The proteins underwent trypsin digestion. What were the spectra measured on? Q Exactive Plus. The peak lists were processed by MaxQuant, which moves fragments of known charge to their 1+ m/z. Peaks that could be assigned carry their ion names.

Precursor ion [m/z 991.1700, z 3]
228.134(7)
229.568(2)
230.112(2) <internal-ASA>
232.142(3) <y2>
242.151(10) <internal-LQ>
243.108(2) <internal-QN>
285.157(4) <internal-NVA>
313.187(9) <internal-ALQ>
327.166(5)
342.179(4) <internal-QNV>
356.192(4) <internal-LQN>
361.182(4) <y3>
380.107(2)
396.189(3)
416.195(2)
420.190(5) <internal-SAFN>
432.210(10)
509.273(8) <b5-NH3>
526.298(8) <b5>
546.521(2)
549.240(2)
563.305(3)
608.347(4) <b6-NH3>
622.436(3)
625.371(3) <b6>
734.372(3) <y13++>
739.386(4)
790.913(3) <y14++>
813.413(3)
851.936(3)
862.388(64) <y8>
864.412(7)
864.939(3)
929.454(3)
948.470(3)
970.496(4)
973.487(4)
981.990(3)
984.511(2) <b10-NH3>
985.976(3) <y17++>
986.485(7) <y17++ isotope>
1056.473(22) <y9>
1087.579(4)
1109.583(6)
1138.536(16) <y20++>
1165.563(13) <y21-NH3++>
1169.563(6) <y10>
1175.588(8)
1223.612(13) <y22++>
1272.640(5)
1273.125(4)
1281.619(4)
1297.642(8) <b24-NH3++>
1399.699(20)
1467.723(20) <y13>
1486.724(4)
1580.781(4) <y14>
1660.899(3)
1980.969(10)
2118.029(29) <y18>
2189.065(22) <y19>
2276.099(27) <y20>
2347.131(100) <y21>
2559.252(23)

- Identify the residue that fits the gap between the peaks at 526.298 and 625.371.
  A gap of 99.073 fits valine (V), residue mass 99.068.

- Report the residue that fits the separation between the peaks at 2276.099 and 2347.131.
  The spacing comes out at 71.032. That corresponds to alanine (A), residue mass 71.037.

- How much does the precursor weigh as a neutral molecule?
  From (m/z − 1.00728) × 3 we get 2970.488 Da.

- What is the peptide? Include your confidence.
  VALQNVASAFNEFLGLQLH(+57.02)PSSTEEGR, 0.90

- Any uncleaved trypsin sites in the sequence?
  None were missed.